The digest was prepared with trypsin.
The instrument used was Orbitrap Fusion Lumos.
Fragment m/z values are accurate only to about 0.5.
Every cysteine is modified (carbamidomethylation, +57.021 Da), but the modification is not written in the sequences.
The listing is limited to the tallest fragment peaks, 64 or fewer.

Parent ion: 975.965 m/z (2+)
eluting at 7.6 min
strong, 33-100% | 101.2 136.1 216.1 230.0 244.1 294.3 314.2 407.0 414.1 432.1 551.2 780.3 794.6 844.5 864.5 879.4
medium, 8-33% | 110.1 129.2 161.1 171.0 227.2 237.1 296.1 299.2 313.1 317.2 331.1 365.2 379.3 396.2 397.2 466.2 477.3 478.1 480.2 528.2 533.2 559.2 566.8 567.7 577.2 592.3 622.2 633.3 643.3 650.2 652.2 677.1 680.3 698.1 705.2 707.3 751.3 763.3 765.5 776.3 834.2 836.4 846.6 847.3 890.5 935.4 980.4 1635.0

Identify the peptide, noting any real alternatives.
TSQDYQALTVHDNLAM(ox)K (99%)

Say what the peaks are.
110.1 Imm-H; 129.2 y1-H2O; 136.1 Imm-Y; 161.1 a2; 171.0 b2-H2O; 294.3 y2; 299.2 b3-H2O; 317.2 b3; 365.2 y3; 414.1 b4-H2O; 432.1 b4; 577.2 b5-H2O; 592.3 y5; 680.3 b12 2+; 707.3 y6; 776.3 b7-H2O; 844.5 y7; 890.5 b8-NH3; 1635.0 y14

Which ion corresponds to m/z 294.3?
The ion y2 gives the peak at m/z 294.3; it corresponds to the last 2 residues (MK), charge 1+.

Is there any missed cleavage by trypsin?
The peptide contains none.

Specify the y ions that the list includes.
y2, y3, y5, y6, y7 and y14.